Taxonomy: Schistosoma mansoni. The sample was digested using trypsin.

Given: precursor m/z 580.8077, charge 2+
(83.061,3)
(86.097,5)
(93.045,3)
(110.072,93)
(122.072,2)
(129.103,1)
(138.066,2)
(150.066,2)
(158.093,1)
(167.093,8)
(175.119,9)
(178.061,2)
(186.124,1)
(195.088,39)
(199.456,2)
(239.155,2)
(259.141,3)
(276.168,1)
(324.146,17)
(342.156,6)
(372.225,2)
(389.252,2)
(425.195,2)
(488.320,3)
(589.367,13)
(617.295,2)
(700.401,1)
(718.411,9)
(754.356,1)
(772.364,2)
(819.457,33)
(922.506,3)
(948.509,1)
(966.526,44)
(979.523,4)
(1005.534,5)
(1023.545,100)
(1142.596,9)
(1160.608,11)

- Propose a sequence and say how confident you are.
  HGFTETVITR
Probability: 99%

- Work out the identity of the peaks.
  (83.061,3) [unknown]
(86.097,5) [imm. L/I]
(93.045,3) [unknown]
(110.072,93) [imm. H]
(122.072,2) [unknown]
(129.103,1) [unknown]
(138.066,2) [unknown]
(150.066,2) [unknown]
(158.093,1) [y1-NH3]
(167.093,8) [a2]
(175.119,9) [y1]
(178.061,2) [unknown]
(186.124,1) [unknown]
(195.088,39) [b2]
(199.456,2) [unknown]
(239.155,2) [unknown]
(259.141,3) [y2-NH3]
(276.168,1) [y2]
(324.146,17) [b3-H2O]
(342.156,6) [b3]
(372.225,2) [y3-NH3]
(389.252,2) [y3]
(425.195,2) [b4-H2O]
(488.320,3) [y4]
(589.367,13) [y5]
(617.295,2) [unknown]
(700.401,1) [y6-H2O]
(718.411,9) [y6]
(754.356,1) [b7-H2O]
(772.364,2) [b7]
(819.457,33) [y7]
(922.506,3) [unknown]
(948.509,1) [y8-H2O]
(966.526,44) [y8]
(979.523,4) [unknown]
(1005.534,5) [y9-H2O]
(1023.545,100) [y9]
(1142.596,9) [unknown]
(1160.608,11) [precursor]

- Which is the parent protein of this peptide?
  Putative fatty acid binding protein (G4VCN1), residues 98 to 107 (other genes whose proteins hold it: 1).